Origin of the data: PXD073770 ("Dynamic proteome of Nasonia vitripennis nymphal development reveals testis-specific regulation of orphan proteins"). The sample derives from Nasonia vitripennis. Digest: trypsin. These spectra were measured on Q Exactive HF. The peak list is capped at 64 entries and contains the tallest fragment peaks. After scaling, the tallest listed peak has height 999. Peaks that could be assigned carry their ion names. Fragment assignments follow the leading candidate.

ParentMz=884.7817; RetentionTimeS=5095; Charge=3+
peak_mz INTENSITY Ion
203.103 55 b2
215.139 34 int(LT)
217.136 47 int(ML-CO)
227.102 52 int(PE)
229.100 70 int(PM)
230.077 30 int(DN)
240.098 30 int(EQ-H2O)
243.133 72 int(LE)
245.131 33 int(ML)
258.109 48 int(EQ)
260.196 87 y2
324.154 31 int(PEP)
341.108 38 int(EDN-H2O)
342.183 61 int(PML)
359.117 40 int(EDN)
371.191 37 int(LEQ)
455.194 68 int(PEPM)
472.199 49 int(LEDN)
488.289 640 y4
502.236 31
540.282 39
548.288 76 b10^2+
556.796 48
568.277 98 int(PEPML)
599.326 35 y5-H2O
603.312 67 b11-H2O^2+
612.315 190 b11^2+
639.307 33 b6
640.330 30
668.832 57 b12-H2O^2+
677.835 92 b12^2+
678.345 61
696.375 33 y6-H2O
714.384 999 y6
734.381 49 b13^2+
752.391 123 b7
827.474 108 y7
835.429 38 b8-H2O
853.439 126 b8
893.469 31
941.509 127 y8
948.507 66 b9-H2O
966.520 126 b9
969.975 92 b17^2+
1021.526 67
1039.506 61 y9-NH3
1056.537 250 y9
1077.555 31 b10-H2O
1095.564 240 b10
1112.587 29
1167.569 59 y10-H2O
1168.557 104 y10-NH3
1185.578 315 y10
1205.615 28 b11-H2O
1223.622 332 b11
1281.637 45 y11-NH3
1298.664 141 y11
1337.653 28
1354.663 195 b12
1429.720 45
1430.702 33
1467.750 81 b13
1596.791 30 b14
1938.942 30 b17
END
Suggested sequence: TTGLEHLTLEQMLEDNLPEPMLK (firm)
PTMs: none | Elemental formula: C115H190N28O39S2 | Precursor error: +1.7 ppm | Bond coverage: 15 of 22 | Protein: Beta-ureidopropionase (100114526, A0A7M7G229) | Neutral mass: 2651.323 Da | Order not shown by the fragments: G3-H6, P18-E19, P20-M21, L22-K23